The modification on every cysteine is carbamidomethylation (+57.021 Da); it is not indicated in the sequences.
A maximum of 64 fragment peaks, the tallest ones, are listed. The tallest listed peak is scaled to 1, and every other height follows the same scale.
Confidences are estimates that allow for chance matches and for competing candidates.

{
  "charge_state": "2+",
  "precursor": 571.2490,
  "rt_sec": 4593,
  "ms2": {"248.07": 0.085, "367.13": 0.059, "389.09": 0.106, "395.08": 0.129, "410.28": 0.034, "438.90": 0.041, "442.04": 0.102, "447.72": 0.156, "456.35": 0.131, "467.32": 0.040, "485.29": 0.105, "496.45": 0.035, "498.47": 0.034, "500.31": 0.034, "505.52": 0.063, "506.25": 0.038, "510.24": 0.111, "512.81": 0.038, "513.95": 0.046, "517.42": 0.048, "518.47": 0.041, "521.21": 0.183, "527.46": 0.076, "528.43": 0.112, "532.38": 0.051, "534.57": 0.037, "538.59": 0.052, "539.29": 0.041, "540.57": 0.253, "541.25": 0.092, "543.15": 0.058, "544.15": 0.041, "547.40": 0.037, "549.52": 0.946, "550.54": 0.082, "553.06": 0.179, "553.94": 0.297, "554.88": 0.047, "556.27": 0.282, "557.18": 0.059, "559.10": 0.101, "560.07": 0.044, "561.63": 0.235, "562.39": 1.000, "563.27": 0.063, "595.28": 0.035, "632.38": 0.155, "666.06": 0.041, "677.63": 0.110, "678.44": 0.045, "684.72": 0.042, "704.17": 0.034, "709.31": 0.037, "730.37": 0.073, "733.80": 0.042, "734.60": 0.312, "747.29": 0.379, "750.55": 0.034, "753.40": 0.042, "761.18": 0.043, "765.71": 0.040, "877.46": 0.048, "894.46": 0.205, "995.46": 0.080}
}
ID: [+43.0058]-GFFDDQNQK
Estimated probability: 0.85
Modifications: carbamylation on the N-terminus
Calculated monoisotopic mass: 1140.4836 Da
Error: -0.1 ppm
Intensity explained: 37%
Bond coverage: 6 of 8
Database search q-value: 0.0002
Observed mass: 1140.483 Da
Order not fixed by the main ion series: D5-Q6, N7-Q8
Interpreted peaks:
| m/z | ion |
|---|---|
| 389.09 | y(3) |
| 632.38 | y(5) |
| 747.29 | y(6) |
| 894.46 | y(7) |
| 447.72 | y(7) 2+ |
| 521.21 | y(8) 2+ |
| 248.07 | b(2) |
| 395.08 | b(3) |
| 510.24 | b(4) |
| 753.40 | b(6) |
| 995.46 | b(8) |
| 500.31 | y(4)-NH3 |
| 730.37 | y(6)-NH3 |
| 367.13 | a(3) |
| 562.39 | p-H2O 2+ |

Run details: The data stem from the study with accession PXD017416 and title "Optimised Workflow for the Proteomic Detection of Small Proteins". Taxon: Bacillus subtilis subsp. subtilis str. 168. Cells sonicated; optional small-protein enrichment on 8.5 nm pore styrene-divinylbenzene resin; TCEP/iodoacetamide; digestion with trypsin, Lys-C or Arg-C (RapiGest in main experiment); C18 tips; nanoLC C18 20 cm; top20 CID on Orbitrap Elite or top10 HCD on Q Exactive. Sample details: strain: 168 trp+; material: cells; extract: Lys-C digest; method: LTQ Orbitrap Elite, CID. The enzyme used for digestion was trypsin. Tandem mass spectra were obtained by CID. Low-resolution MS/MS; allow 0.5 m/z on fragment masses.